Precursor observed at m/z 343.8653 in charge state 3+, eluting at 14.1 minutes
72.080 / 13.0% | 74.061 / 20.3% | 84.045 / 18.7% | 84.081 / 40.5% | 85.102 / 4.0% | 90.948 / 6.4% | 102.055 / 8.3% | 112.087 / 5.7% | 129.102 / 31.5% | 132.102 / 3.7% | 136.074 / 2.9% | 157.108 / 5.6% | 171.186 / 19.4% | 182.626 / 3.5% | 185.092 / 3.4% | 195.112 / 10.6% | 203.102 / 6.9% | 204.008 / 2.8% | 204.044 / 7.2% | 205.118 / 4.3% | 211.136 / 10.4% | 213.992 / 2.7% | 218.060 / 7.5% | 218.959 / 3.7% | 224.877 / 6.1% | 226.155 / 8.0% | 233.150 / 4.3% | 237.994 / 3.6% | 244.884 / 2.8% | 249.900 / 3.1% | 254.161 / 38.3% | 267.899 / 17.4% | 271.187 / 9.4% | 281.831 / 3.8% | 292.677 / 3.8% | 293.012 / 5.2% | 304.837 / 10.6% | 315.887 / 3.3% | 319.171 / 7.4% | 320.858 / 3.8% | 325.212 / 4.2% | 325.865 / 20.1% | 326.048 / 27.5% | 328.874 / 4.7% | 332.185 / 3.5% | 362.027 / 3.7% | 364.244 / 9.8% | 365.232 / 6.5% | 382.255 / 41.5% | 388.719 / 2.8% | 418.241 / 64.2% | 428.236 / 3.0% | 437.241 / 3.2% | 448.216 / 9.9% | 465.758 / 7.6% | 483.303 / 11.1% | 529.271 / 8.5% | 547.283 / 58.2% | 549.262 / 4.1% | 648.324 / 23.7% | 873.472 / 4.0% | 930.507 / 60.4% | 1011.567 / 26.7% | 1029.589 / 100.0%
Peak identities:
72.080 imm. V
74.061 imm. T
84.045 imm. E-H2O
84.081 imm. K-NH3
102.055 imm. E
112.087 imm. R-NH3
182.626 b3-H2O++
205.118 y2
233.150 b4-H2O++
254.161 b2
364.244 b3-H2O
365.232 b3-NH3
382.255 b3
388.719 y7++
418.241 y4
428.236 y8-H2O++
437.241 y8++
483.303 b4
529.271 y5-H2O
547.283 y5
648.324 y6
873.472 y8
Possible peptides:
1) RPKTEGRSV	very high
Mods: none; Formula: C42H76N16O14; Calculated monoisotopic mass: 1028.5727 Da; Mass error: +1.3 ppm; Matched intensity: 45%; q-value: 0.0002; Residues whose order the peaks leave open: G6-R7, S8-V9

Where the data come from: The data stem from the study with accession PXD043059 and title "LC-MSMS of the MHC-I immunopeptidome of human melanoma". Organism of origin: Homo sapiens. Experimental condition: extract: MHC class I immunoprecipitated peptides. The spectra come from peptides that were not subjected to protease digestion. Run on orbitrap.